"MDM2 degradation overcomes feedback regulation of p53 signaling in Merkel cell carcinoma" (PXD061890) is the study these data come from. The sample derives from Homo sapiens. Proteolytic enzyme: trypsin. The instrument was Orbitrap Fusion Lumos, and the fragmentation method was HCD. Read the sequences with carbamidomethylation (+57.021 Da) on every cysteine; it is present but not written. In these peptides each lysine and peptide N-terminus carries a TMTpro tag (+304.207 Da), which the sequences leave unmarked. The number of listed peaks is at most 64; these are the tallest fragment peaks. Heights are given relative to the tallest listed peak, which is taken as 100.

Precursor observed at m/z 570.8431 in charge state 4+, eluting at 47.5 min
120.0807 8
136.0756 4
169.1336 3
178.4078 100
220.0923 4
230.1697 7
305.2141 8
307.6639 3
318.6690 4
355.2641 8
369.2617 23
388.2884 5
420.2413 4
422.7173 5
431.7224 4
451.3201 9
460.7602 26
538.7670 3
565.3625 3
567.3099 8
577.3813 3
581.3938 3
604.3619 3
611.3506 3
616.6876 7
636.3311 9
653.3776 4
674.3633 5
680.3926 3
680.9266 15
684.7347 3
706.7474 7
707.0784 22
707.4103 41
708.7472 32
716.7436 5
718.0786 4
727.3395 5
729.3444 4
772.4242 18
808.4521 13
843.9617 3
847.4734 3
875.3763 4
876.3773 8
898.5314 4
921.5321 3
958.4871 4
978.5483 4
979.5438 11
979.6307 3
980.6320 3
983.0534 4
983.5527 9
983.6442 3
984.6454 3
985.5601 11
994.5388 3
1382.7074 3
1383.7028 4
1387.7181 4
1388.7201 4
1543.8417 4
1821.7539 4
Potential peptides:
#1 KPVAGALDVSFNK, carrying a sodium ion in place of a proton (+21.982 Da) at an undetermined site (40%)
Neutral mass: 2279.343 Da
Assigned peaks:
* 120.0807 = imm F
* 305.2141 = intact tag
* 369.2617 = b_1^2
* 451.3201 = y_1
* 565.3625 = y_2
* 674.3633 = y_10^2
* 772.4242 = y_12^2
* 898.5314 = y_5
* 1543.8417 = y_12